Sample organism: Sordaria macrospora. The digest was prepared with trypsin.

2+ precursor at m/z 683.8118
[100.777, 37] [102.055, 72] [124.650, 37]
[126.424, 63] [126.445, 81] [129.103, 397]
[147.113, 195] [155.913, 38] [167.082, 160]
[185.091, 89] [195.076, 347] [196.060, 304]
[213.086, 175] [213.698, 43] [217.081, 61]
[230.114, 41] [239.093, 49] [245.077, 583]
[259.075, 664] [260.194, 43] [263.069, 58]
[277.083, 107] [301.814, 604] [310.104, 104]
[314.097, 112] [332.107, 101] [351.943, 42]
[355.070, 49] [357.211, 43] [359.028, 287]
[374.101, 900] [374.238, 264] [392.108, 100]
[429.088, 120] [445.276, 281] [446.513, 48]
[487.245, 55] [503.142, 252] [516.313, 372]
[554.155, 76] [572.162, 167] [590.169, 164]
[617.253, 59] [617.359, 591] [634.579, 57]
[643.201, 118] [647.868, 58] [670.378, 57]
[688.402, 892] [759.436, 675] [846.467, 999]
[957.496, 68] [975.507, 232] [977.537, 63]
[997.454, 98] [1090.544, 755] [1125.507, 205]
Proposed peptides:
1. EM[Oxidation]DESAATAANIK	near certain, 99%
Modified residues: oxidation on M2
Mass error: +0.6 ppm
Explained intensity: 73%
Bonds covered: 11 of 12
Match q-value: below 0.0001
Organism: Sordaria macrospora
Residues the ladder does not order: E1-M2
Peak labels: y9 846.467; b3-H2O 374.101; y7 688.402; y11 1090.544; y8 759.436; b2-H2O 259.075; y6 617.359; internal-DE 245.077; y1-H2O 129.103; y5 516.313; y4 445.276; y3 374.238; b4-H2O 503.142; y10 975.507; y1 147.113; b2-CH4SO 213.086; b5-H2O 590.169; internal-DES-H2O 314.097; b2 277.083; internal-DES 332.107; b3 392.108; a1 102.055; y10-H2O 957.496; internal-ES 217.081; internal-M[Oxidation]D 263.069; y7-H2O 670.378; y2 260.194; y3-NH3 357.211; internal-SAA 230.114